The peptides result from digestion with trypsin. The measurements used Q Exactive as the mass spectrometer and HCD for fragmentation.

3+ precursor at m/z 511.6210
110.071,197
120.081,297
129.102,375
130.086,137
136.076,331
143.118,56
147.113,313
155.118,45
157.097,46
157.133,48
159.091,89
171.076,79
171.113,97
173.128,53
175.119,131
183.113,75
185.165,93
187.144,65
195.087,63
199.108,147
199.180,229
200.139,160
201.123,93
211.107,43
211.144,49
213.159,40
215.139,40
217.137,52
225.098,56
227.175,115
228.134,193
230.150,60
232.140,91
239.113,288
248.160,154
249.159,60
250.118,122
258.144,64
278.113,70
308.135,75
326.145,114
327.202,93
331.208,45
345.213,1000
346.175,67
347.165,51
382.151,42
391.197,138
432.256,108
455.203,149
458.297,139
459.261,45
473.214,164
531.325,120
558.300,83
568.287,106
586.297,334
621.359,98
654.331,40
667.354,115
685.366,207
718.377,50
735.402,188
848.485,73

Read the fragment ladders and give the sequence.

Neutral precursor mass: 1531.841 Da, from m/z 511.6210 at charge 3+.

The y series is read from the C-terminus and starts from water plus a proton (19.018):
y1 147.113: +128.095 = K
y2 248.160: +101.047 = T
y3 345.213: +97.053 = P
y4 458.297: +113.084 = L/I
y5 621.359: +163.062 = Y
y6 735.402: +114.043 = N
y7 848.485: +113.083 = L/I
Step from the last y ion to MH+: 684.36 = a gap, left open

The b ladder begins at 1.007 (a proton) and is read from the N-terminus:
b2 239.113: +238.106 = a gap that could be H + T
b3 326.145: +87.032 = S
b4 473.214: +147.069 = F
b5 586.297: +113.083 = L/I
b6 685.366: +99.069 = V

From these steps alone: [238.106]SFLVLNYLPTK. Read L as L or I.

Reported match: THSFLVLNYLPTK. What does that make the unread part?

TH weighs 238.107, for the gap of 238.106.
Calculated mass 1531.840 Da; observed 1531.841 Da.

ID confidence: almost certain, 99%
Marked peaks: {"110.071": "immonium H", "120.081": "immonium F", "129.102": "y1-H2O", "130.086": "y1-NH3", "136.076": "immonium Y", "147.113": "y1", "171.113": "PT-CO internal", "185.165": "LV-CO internal", "199.108": "PT internal", "200.139": "LN-CO internal", "211.144": "LP internal", "213.159": "LV internal", "225.098": "HS internal", "228.134": "LN internal", "230.150": "y2-H2O", "239.113": "b2", "248.160": "y2", "250.118": "NY-CO internal", "278.113": "NY internal", "308.135": "b3-H2O", "326.145": "b3", "327.202": "y3-H2O", "345.213": "y3", "391.197": "LNY internal", "455.203": "b4-H2O", "458.297": "y4", "473.214": "b4", "558.300": "a5", "568.287": "b5-H2O", "586.297": "b5", "621.359": "y5", "667.354": "b6-H2O", "685.366": "b6", "718.377": "y6-NH3", "735.402": "y6", "848.485": "y7"}